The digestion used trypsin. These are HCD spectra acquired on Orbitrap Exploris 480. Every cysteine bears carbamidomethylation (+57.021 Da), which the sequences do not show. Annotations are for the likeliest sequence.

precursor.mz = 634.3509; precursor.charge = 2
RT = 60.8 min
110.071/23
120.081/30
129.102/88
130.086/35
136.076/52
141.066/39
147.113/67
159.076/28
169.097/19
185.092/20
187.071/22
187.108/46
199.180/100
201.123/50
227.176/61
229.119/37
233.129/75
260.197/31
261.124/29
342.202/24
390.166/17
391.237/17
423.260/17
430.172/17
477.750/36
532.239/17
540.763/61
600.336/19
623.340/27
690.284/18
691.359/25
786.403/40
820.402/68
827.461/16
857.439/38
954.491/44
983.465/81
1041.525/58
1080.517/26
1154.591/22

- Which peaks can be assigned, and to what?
  y1 +K (147.113); y2 +L (260.197); y3 +Y (423.260); y5 +AE (623.340); y6 +Y (786.403); y7 +A (857.439); y8 +P (954.491); y8^2 (477.750); y9 +S (1041.525); b2 +IL (227.176); y1-18 (129.102); y1-17 (130.086); a2 (199.180); int. PA (169.097); int. SP (185.092); int. LS (201.123); int. PAYAE (532.239); imm. Y (136.076)

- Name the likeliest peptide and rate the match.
  ILSPAYAEYLK - 99%

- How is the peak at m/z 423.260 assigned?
  The ion at m/z 423.260 is y3, corresponding to the last 3 residues (YLK), charge 1+.

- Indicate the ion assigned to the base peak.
  m/z 199.180 is a2: the first 2 residues (IL), charge 1+, minus CO.

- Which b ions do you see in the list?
  b2.